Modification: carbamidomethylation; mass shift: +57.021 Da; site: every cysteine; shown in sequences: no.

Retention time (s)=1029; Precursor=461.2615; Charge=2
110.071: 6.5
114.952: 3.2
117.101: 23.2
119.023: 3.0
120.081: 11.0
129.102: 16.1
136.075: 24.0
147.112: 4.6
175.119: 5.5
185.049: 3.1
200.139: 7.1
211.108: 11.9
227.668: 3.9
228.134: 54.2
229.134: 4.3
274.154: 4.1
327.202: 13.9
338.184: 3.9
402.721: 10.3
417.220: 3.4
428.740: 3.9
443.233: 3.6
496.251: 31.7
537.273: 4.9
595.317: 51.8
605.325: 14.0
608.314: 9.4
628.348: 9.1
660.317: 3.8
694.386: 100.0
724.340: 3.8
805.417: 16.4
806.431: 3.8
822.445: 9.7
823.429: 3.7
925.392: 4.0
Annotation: y1 +R at 175.12; y2 +Y at 338.18; y4 +GT at 496.25; y5 +V at 595.32; y6 +V at 694.39; y7 +Q at 822.45; b2 +VQ at 228.13; b3 +V at 327.20; y7-NH3 at 805.42; y7-H2O++ at 402.72; b2-NH3 at 211.11; a2 at 200.14; immonium Y at 136.08
Candidate sequences:
1. VQVVGTYR: secure
Mods: none
Calculated mass: 920.5080 Da
Precursor error: +0.5 ppm
Matched intensity: 69%
Bonds covered: 6 of 7
Protein match: DNA replication licensing factor MCM3 (MCM3, P25205)
Organism: Homo sapiens
Precursor neutral mass: 920.508 Da
Residues the ladder does not order: G5-T6

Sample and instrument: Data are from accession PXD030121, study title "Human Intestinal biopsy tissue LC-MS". The sample originates from Homo sapiens. Biopsy ground in liquid nitrogen, TCA/acetone precipitation, urea solubilisation, reduction/alkylation, trypsin digestion; EASY-nLC 1200 nanoflow LC, Orbitrap Exploris 480, label-free. Sample conditions: material: colon biopsy tissue; clinical group: severe ulcerative colitis; treatment: none (no infliximab history). The digesting enzyme was trypsin. Data were collected with HCD fragmentation on Orbitrap Exploris 480.